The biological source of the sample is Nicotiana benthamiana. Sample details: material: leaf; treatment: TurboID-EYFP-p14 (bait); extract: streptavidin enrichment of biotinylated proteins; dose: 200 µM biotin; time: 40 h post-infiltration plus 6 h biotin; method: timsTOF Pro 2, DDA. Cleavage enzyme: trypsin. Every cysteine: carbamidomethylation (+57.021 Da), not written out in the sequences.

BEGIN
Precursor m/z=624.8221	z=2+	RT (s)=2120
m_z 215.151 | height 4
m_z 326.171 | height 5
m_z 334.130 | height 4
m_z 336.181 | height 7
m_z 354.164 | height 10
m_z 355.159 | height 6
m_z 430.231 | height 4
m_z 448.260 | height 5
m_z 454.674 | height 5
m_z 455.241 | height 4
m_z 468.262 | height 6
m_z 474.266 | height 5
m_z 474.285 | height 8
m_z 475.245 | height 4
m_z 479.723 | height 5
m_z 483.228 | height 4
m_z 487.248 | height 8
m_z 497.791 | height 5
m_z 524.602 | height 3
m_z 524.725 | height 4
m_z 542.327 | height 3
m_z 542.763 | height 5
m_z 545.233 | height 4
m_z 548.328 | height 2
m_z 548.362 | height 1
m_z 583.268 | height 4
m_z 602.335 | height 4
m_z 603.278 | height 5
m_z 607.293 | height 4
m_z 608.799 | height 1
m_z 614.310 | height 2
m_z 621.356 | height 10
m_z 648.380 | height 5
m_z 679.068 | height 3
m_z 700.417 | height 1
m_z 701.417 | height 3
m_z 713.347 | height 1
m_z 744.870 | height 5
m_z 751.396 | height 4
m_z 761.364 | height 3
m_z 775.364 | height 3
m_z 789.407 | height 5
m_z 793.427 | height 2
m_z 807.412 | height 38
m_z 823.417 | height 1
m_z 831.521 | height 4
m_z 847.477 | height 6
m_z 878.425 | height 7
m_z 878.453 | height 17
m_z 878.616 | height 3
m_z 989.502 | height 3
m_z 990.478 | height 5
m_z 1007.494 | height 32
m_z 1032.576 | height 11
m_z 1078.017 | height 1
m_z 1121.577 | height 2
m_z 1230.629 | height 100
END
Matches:
1. QIEAGEFLWR (99%)
Monoisotopic mass: 1247.6299 Da | Precursor error: -0.2 ppm | Intensity explained: 31% | Bond coverage: 5 of 9 | Precursor neutral mass: 1247.630 Da | Order not shown by the fragments: Q1-I2, G5-E6, L8-R10
Peaks accounted for:
354.164: b3-NH3
474.285: y3
621.356: y4
775.364: b7
789.407: y6-H2O
807.412: y6
878.453: y7
989.502: y8-H2O
990.478: y8-NH3
1007.494: y8